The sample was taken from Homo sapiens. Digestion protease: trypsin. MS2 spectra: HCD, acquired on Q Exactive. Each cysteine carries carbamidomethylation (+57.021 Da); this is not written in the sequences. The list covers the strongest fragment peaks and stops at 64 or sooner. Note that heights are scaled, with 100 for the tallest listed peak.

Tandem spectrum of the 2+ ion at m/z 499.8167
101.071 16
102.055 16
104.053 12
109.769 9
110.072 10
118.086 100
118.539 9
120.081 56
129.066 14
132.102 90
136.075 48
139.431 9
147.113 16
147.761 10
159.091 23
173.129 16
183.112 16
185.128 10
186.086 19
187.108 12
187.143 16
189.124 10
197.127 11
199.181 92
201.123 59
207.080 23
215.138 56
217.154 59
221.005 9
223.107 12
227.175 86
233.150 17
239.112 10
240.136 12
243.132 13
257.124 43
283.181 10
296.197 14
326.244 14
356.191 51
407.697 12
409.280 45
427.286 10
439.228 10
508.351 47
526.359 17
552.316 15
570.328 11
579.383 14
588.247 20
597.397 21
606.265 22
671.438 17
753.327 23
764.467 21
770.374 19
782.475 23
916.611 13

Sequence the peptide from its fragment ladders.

Neutral mass 997.619 Da (precursor m/z 499.8167, 2+).

b ions read from the N-terminal end; the starting point is a proton (1.007):
b2 227.175: +226.168 = possibly L/I + L/I
b3 326.244: +99.069 = V
b4 427.286: +101.042 = T
b5 526.359: +99.073 = V
b6 597.397: +71.038 = A
b8 782.475: +185.078 = a gap, perhaps A + N, or G + Q
Delta mass, final b ion to full peptide (MH+ minus water): 198.14 = possibly V + V

Result: [226.168]VTVA[185.078][198.14], incomplete where a mass is shown.

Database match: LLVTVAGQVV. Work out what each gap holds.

LL weighs 226.168, for the gap of 226.168.
GQ weighs 185.080, for the gap of 185.078.
VV weighs 198.137, for the gap of 198.14.
The peptide's calculated mass is 997.617 Da.

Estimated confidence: 99%
Assigned peaks: 118.086: y1, 217.154: y2, 227.175: b2, 326.244: b3, 427.286: b4, 526.359: b5, 597.397: b6, 782.475: b8, 409.280: b4-H2O, 508.351: b5-H2O, 579.383: b6-H2O, 764.467: b8-H2O, 199.181: a2, 257.124: int AGQ, 356.191: int VAGQ, 101.071: immonium Q